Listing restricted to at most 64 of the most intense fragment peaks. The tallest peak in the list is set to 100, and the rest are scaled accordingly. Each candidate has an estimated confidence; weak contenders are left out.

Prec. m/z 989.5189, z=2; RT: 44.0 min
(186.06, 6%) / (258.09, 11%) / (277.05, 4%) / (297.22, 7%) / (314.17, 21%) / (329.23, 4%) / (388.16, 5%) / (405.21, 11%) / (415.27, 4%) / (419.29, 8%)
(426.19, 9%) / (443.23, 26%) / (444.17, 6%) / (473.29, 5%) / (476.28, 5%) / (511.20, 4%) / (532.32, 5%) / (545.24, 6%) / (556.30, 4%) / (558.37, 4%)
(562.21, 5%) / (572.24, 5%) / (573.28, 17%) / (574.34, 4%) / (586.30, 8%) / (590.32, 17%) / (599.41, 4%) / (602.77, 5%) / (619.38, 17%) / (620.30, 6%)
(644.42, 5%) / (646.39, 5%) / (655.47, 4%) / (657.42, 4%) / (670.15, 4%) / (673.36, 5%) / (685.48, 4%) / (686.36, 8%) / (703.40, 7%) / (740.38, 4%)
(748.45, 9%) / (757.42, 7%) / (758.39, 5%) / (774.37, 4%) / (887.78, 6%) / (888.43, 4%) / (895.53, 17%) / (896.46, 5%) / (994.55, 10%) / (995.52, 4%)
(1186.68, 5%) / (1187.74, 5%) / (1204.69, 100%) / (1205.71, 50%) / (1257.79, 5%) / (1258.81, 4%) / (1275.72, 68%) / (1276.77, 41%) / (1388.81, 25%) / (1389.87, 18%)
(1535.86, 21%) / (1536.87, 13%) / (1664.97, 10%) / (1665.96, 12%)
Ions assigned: 419.29 (y4); 532.32 (y5); 619.38 (y6); 748.45 (y7); 895.53 (y8); 994.55 (y9); 1204.69 (y11); 602.77 (y11^2); 1275.72 (y12); 1388.81 (y13); 1535.86 (y14); 1664.97 (y15); 186.06 (b2); 314.17 (b3); 443.23 (b4); 590.32 (b5); 703.40 (b6); 774.37 (b7); 1186.68 (y11-H2O); 1257.79 (y12-H2O); 297.22 (b3-NH3); 426.19 (b4-NH3); 572.24 (b5-H2O); 573.28 (b5-NH3); 685.48 (b6-H2O); 686.36 (b6-NH3); 757.42 (b7-NH3); 415.27 (a4); 562.21 (a5); 444.17 (b4 M+1); 574.34 (b5-NH3 M+1); 620.30 (y6 M+1); 896.46 (y8 M+1); 995.52 (y9 M+1); 1205.71 (y11 M+1); 1258.81 (y12-H2O M+1); 1276.77 (y12 M+1); 1389.87 (y13 M+1); 1536.87 (y14 M+1); 1665.96 (y15 M+1)
Possible peptides: {"NAQEFIAPLVFESLTGNK": 0.99}
Monoisotopic mass: 1977.0207 Da | Precursor mass error: +1.3 ppm | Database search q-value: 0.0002 | Precursor neutral mass: 1977.023 Da | Stretches of unproven order: N1-A2, P8-L9, T15-K18

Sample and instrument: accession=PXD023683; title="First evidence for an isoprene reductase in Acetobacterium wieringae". Pooled cell aggregates bead-beaten, 30 kDa filter washed, FASP with DTT/iodoacetamide and trypsin; nanoLC C18 30 min gradient, Orbitrap Fusion Lumos positive ESI data-dependent acquisition, label-free. Sample details: organism: enrichment culture (Acetobacterium wieringae and Comamonas sp.); material: cells; medium: H2/bicarbonate minimal medium; treatment: isoprene; time: 10 days. Peptides were generated by digestion with trypsin. Mass spectrometer Orbitrap Fusion Lumos, fragmentation HCD. Fragment tolerance: 0.5 m/z.